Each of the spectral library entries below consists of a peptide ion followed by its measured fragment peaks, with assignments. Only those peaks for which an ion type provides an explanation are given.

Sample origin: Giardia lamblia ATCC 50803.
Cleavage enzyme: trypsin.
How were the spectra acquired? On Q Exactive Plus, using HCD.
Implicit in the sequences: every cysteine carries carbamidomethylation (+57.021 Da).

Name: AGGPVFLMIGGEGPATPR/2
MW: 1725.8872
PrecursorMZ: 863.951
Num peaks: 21
120.081 42 imm. F
169.133 23 PV-CO internal
175.119 24 y1
197.129 14 PV internal
212.103 11 GGP internal
228.134 11 IGG internal
272.172 28 y2
311.172 13 GGPV internal
354.214 28 a5
382.210 23 b5
501.280 14 a6
529.278 20 b6
598.333 31 y6
642.361 16 b7
773.407 13 b8
784.396 23 y8
841.416 100 y9
954.501 50 y10
1085.542 70 y11
1198.624 59 y12
1345.693 37 y13
How sure: 99%